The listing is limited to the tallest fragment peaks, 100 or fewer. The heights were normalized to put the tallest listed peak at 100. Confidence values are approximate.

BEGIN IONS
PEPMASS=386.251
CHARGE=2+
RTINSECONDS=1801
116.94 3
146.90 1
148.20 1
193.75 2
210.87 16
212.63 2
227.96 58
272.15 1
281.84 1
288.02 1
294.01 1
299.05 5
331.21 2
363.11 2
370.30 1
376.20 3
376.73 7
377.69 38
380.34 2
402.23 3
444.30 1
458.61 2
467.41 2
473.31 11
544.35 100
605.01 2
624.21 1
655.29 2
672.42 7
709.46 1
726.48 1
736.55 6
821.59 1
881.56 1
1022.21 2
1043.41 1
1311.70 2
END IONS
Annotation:
y3 331.21
y4 402.23
y5 473.31
y6 544.35
y7 672.42
b2 227.96
b3 299.05
precursor-18^2 377.69
Peptide: VQAAAALK - 0.99
Chemical formula: C34H62N10O10; Calculated mass: 770.4650 Da; Share of listed intensity explained: 76%; Cleavages seen: 5 of 7; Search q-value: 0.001; Protein: DNA-binding protein (hup, A0A975BPR6); Position in protein: 19-26; Stretches of unproven order: A6-K8

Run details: The material is from Desulfonema magnum str. Montpellier. Experimental condition: material: cells; medium: malate; extract: whole-cell lysate, in-solution tryptic digest (shotgun). The digestion used trypsin. Instrument | Bruker Daltonics amaZon series. Fragments were measured at unit resolution, so match them within 0.5 m/z.